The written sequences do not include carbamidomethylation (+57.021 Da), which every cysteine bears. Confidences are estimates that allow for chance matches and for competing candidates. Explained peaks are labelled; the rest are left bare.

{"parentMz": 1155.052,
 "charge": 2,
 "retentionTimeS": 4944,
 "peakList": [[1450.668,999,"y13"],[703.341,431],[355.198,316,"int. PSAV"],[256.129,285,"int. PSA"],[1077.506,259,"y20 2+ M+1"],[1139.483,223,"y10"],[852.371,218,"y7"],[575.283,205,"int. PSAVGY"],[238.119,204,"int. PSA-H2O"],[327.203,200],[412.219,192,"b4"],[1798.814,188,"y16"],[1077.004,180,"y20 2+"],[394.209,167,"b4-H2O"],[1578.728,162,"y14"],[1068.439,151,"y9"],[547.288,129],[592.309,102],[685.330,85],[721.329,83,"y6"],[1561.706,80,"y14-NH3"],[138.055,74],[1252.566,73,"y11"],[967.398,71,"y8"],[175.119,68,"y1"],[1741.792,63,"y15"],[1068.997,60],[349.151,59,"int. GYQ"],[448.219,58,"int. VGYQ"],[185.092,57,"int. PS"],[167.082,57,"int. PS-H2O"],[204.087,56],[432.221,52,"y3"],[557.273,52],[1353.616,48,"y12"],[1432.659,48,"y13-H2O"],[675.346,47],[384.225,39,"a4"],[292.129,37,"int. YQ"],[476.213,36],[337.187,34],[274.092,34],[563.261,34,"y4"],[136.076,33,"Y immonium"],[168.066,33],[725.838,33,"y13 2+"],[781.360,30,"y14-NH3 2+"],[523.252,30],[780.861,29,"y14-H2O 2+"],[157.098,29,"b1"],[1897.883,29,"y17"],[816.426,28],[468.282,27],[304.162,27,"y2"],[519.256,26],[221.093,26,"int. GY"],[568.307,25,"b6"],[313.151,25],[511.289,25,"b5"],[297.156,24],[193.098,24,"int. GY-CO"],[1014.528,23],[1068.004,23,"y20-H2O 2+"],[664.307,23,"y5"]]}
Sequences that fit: {"[Carbamyl]-IPSAVGYQPTLATDMGTMQER": 0.99}
Mods: carbamylation on the N-terminus | Elemental formula: C97H157N27O34S2 | Calculated monoisotopic mass: 2308.0828 Da | Intensity explained: 76% | Protein: ATP synthase F(1) complex subunit beta, mitochondrial (ATP5F1B, P06576) | Position in protein: 325-345 | Taxon: Homo sapiens | Measured neutral mass: 2308.089 Da | Residues the ladder does not order: P2-A4

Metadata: The specimen is from Homo sapiens. Sample details: material: kidney tissue; method: LC-MS/MS, Q Exactive HF. Protease for the digest: trypsin. Fragmentation by HCD.